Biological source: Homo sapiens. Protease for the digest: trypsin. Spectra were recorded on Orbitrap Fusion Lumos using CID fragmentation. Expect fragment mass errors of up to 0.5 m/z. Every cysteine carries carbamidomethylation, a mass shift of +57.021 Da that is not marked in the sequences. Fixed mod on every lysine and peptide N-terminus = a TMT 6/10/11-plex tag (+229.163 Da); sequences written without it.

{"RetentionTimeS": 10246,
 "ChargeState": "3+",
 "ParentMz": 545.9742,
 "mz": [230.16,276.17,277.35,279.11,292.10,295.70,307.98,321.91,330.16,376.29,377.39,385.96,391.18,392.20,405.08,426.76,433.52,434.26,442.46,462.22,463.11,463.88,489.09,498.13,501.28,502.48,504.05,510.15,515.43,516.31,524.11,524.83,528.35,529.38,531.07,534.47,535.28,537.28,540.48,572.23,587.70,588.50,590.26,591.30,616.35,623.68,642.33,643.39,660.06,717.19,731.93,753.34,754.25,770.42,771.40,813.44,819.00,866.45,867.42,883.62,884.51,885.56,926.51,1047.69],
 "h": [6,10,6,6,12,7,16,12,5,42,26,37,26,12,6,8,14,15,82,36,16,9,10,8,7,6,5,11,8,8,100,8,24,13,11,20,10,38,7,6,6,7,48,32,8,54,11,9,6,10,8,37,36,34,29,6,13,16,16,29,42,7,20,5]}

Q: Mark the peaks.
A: 276.17 y2 | 295.70 y5++ | 391.18 y3 | 433.52 b5-H2O++ or y7++ | 442.46 b5++ | 462.22 y4 | 498.13 y8++ | 501.28 a2 | 524.11 b6++ | 572.23 y5-H2O | 590.26 y5 | 623.68 b8++ | 642.33 b3 | 753.34 y6 | 770.42 b4 | 866.45 y7 | 883.62 b5

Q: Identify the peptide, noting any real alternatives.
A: LWLQLYQADTR (high, 99%)

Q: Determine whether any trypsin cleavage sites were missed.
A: No, none.

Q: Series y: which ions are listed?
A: y2, y3, y4, y5, y6, y7 and y8.

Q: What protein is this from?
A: NFX1-type zinc finger-containing protein 1 (ZNFX1, Q9P2E3), residues 936 to 946.

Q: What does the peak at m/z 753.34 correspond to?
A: Peak at m/z 753.34, assigned y6: the last 6 residues (YQADTR), charge 1+.